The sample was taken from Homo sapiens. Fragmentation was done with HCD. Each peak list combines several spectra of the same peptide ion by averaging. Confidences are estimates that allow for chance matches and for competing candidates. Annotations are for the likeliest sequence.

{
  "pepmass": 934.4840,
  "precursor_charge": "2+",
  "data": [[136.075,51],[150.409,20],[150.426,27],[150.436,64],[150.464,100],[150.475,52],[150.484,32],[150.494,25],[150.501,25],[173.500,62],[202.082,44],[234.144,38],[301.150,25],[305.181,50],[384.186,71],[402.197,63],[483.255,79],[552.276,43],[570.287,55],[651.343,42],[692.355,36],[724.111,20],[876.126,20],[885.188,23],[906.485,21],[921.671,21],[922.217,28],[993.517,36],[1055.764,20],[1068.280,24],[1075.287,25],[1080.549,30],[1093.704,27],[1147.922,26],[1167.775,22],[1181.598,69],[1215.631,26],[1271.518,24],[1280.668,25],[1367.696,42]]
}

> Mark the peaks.
234.144 → y_2 +SK
305.181 → y_3 +A
692.355 → y_7
906.485 → y_9 +TI
993.517 → y_10 +S
1080.549 → y_11 +S
1181.598 → y_12 +T
1280.668 → y_13 +V
1367.696 → y_14 +S
202.082 → b_2 +SN
301.150 → b_3 +V
402.197 → b_4 +T
384.186 → b_4-H2O
483.255 → b_5-H2O
570.287 → b_6-H2O

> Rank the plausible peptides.
SNVTVSVTSSTISSNVASK
Match confidence: 99%

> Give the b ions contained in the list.
b2, b3 and b4.

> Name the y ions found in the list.
y2, y3, y7, y9, y10, y11, y12, y13 and y14.

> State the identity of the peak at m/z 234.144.
The peak at m/z 234.144 belongs to y_2, i.e. the last 2 residues (SK), charge 1+.